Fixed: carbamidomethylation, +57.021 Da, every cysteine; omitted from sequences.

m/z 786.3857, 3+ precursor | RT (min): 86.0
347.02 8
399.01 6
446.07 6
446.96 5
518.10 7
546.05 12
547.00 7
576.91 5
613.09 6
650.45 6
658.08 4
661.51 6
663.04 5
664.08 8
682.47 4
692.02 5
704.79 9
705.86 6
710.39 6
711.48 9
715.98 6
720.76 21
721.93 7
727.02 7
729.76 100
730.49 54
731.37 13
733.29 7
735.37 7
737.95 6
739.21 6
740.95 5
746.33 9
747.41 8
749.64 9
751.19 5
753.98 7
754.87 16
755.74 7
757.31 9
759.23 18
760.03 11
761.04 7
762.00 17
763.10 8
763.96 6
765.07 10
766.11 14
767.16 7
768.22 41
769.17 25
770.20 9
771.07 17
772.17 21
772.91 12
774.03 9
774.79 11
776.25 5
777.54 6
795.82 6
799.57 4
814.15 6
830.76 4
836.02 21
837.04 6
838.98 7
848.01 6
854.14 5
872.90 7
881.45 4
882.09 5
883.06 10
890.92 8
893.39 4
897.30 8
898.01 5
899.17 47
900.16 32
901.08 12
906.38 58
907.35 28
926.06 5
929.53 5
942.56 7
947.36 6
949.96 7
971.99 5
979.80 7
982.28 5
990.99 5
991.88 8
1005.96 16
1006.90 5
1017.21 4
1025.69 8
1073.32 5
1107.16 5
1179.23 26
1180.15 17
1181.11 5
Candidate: LVWFPGAQPPEWLDGSMVGDR
Posterior probability: 99%
Molecular formula: C109H157N27O30S
Calculated mass: 2356.1310 Da
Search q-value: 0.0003
Fragment annotation: y3 (347.02), b3 (399.01), y4 (446.07), b4 (546.05), y6 (664.08), b12 2+ (704.79), y13 2+ (729.76), b7 (771.07), y8 (836.02), y8 isotope (837.04), b16 2+ (890.92), b8 (899.17), b8 isotope (900.16), y17 2+ (906.38), b18 2+ (1005.96)

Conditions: Untargeted LC-MS runs of samples labelled Opuntia (prickly pear cactus), in two groups coded E and EndoR that were acquired on different occasions. Protease: trypsin. Which fragmentation method? CID. Fragment masses are of low resolution, good to about 0.5 m/z.